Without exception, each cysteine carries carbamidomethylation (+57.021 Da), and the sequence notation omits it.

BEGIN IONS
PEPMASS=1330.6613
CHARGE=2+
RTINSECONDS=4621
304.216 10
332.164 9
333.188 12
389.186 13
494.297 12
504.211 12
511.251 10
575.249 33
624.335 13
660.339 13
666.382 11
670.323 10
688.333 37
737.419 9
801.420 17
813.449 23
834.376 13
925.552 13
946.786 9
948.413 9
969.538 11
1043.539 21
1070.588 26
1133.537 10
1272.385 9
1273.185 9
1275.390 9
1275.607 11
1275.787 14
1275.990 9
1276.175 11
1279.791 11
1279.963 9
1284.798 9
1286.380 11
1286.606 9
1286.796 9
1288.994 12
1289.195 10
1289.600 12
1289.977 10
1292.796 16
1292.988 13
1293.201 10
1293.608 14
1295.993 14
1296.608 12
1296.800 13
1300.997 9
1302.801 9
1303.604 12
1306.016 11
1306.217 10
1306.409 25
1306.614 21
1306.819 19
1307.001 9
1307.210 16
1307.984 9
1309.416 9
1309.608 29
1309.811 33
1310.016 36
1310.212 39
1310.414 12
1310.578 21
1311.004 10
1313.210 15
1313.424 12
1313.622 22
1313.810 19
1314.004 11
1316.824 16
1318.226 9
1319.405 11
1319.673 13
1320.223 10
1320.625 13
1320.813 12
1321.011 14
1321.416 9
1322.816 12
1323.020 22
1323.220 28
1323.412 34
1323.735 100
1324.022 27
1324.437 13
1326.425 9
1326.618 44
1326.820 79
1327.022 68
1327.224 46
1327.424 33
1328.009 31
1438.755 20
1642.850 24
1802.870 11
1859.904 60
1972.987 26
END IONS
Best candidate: DAGLM[Oxidation]ALLGCGFDPGVTGVFTAYALK
Confidence: near certain, 99%
Mods: oxidation on M5 | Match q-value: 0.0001 | Species: Synechocystis sp.
Ion assignments: 332.164 [internal-LM[Oxidation]A], 389.186 [internal-AGLM[Oxidation]], 494.297 [y_4], 504.211 [b_5], 511.251 [b_6-CH4SO], 575.249 [b_6], 624.335 [b_7-CH4SO], 660.339 [a_7], 666.382 [y_6], 670.323 [b_7-H2O], 688.333 [b_7], 737.419 [b_8-CH4SO], 801.420 [b_8], 813.449 [y_7], 969.538 [y_9], 1043.539 [y_20++], 1070.588 [y_10], 1323.735 [y_13], 1438.755 [y_14], 1642.850 [y_16], 1802.870 [y_17], 1859.904 [y_18], 1972.987 [y_19]

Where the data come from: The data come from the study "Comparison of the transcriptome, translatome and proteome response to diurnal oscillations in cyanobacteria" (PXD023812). Organism of origin: Synechocystis sp. PCC 6803 substr. GT-I. Sample conditions: strain: PCC 6803 substrain GT-I; material: cells; medium: BG-11; setting: turbidostat photobioreactor, artificial day-night light regime, 7% CO2. Digestion protease: trypsin. For these measurements the instrument was Q Exactive HF and fragmentation was done by HCD.